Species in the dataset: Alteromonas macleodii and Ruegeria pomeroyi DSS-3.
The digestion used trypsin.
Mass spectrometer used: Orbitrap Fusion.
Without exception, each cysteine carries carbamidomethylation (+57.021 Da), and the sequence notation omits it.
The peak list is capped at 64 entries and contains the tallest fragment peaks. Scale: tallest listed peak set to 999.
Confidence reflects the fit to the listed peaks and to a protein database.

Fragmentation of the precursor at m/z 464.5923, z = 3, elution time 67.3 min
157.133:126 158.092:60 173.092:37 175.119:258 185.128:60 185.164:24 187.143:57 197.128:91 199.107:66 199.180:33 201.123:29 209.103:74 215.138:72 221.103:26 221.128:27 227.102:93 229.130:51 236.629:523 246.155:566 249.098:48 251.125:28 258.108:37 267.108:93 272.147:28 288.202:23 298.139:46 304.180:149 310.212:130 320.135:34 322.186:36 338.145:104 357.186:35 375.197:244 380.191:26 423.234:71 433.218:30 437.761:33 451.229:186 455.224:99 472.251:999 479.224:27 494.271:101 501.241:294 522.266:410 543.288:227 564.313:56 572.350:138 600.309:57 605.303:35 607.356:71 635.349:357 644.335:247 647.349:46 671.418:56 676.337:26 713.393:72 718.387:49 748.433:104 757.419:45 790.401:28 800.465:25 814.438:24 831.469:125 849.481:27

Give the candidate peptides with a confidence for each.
{"ALEHAILTAPEAR": "99%"}

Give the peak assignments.
157.133 → a2
158.092 → y1-NH3
173.092 → int. TA
175.119 → y1
185.128 → b2
199.107 → int. PE-CO
209.103 → int. HA
227.102 → int. PE
229.130 → y2-NH3
236.629 → y4²⁺
246.155 → y2
249.098 → int. EH-H2O
267.108 → int. EH
272.147 → y5²⁺
298.139 → int. APE
320.135 → int. EHA-H2O
322.186 → int. HAI
338.145 → int. EHA
357.186 → y3-H2O
375.197 → y3
380.191 → int. LEH
423.234 → a4
433.218 → b4-H2O
451.229 → b4
455.224 → y4-NH3
472.251 → y4
494.271 → a5
522.266 → b5
543.288 → y5
607.356 → a6
635.349 → b6
644.335 → y6
748.433 → b7
757.419 → y7
831.469 → b8-H2O
849.481 → b8
Probable second peptide in the scan: LTLVPGGDR, charge 2, m/z 464.27; its peaks: b2 215.138, y5 501.241, y6 600.309, y7 713.393, y8 814.438